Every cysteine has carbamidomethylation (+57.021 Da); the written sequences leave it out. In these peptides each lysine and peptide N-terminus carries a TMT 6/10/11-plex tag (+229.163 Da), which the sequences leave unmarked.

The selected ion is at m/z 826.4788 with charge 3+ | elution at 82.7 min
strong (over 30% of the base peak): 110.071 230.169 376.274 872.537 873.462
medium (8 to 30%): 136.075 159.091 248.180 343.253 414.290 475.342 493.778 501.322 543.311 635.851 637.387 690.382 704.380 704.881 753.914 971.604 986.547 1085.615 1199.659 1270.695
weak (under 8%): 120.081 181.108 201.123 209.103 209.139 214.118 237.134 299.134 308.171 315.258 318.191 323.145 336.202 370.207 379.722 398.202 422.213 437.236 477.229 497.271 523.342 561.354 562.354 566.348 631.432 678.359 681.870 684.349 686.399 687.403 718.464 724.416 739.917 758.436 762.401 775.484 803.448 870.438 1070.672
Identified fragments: 376.274 is y1 +K | 475.342 is y2 +V | 631.432 is y4 +GV | 718.464 is y5 +S | 775.484 is y6 +G | 872.537 is y7 +P | 971.604 is y8 +V | 1070.672 is y9 +V | 343.253 is b1 +I | 414.290 is b2 +A | 501.322 is b3 +S | 687.403 is b4 +W | 758.436 is b5 +A | 873.462 is b6 +D | 986.547 is b7 +I | 1085.615 is b8 +V | 1199.659 is b9 +N | 1270.695 is b10 +A | 704.380 is b11^2 +H | 753.914 is b12^2 +V | 803.448 is b13^2 +V | 315.258 is a1 | 181.108 is internal AH-CO | 209.103 is internal AH | 209.139 is internal HV-CO | 214.118 is internal VN | 237.134 is internal HV | 299.134 is internal PGSG | 308.171 is internal AHV | 323.145 is internal NAH | 336.202 is internal HVV | 398.202 is internal PGSGV | 422.213 is internal VNAH | 497.271 is internal PGSGVV | 110.071 is immonium H | 159.091 is immonium W | 230.169 is cleaved tag | 704.881 is b11^2 13C
Putative IDs:
#1 IASWADIVNAHVVPGSGVVK (0.99)
Mods: only the fixed ones | Mass error: -2.5 ppm | Source protein: Uridine 5'-monophosphate synthase (Umps, P13439) | Residues the ladder does not order: G17-V18

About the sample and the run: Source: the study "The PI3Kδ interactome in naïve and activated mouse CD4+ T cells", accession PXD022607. Sample from Mus musculus. Sample conditions: material: CD4+ T cell blasts; extract: streptavidin affinity purification; mixed: p110δ-AviTag vs control pull-down, unstimulated vs TCR-stimulated. Peptides were produced with trypsin as the protease. Instrument used: Q Exactive Plus. Fragmentation used: HCD.